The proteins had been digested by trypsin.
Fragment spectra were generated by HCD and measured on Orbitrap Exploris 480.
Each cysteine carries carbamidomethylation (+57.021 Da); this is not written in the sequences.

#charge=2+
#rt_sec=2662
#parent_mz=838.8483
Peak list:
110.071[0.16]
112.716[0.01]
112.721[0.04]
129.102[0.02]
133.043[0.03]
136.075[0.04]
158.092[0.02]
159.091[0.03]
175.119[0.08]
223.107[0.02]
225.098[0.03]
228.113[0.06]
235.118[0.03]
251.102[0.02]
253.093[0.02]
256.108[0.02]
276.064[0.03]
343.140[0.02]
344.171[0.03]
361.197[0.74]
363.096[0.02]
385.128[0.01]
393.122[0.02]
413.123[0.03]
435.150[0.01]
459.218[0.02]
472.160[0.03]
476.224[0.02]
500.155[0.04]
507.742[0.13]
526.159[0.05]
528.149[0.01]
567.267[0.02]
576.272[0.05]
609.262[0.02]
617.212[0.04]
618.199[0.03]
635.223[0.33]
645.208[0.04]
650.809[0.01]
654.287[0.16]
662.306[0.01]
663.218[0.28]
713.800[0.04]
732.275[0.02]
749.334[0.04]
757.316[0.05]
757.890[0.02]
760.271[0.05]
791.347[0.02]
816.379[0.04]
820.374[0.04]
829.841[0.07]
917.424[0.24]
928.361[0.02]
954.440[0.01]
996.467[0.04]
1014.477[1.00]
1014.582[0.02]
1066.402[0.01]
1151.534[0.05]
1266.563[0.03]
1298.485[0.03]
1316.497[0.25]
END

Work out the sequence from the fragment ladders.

A precursor at m/z 838.8483 with charge 2+ means a neutral mass of 1675.682 Da.

y ions, from the C-terminus, starting at water plus a proton (19.018):
y1 175.119: +156.101 = R
y2 361.197: +186.078 = W
y3 476.224: +115.027 = D
y4 662.306: +186.082 = W
y5 749.334: +87.028 = S
y6 820.374: +71.040 = A
y7 917.424: +97.050 = P
y8 1014.477: +97.053 = P
y9 1151.534: +137.057 = H
y10 1266.563: +115.029 = D
The whole peptide (MH+) lies 410.13 above the last y ion, matching a gap, left open

b ions read from the N-terminal end; the starting point is a proton (1.007):
b2 251.102: +250.095 = a gap that fits S + Y (order open)
b4 526.159: +275.057 = a gap that fits C(+57.02) + D (order open)
b5 663.218: +137.059 = H
b6 760.271: +97.053 = P
b8 928.361: +168.090 = a gap that fits A + P (order open)
b 1316.497: +388.136 = a gap, left open
MH+ minus water minus the last b ion: 342.18 = a gap that fits R + W (order open)

The complement of y 1266.563 lies 160.03 from b 251.102: C(+57.02)

What the steps support is {250.095}CDHPPASWDWR; they leave the rest open.

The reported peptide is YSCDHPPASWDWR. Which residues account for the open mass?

250.095 Da is YS, whose residues add up to 250.095.
Calculated mass 1675.684 Da; observed 1675.682 Da.

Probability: 99%
Assigned peaks:
110.07,H immonium
133.04,C(cam) immonium
136.08,Y immonium
158.09,y1-NH3
159.09,W immonium
175.12,y1
223.11,a2
225.10,internal DH-CO
235.12,internal HP
251.10,b2
253.09,internal DH
276.06,internal CD
344.17,y2-NH3
361.20,y2
363.10,internal SCD
393.12,b3-H2O
413.12,internal CDH
459.22,y7++
476.22,y3
500.16,internal SCDH
507.74,y8++
526.16,b4
567.27,y9-H2O++
576.27,y9++
635.22,a5
645.21,b5-H2O
654.29,internal PPASWD
662.31,y4
663.22,b5
713.80,y11++
732.28,a6
749.33,y5
757.32,y12++
760.27,b6
820.37,y6
829.84,prec-H2O++
917.42,y7
928.36,b8
996.47,y8-H2O
1014.48,y8
1151.53,y9
1266.56,y10
1298.49,b11-H2O
1316.50,b11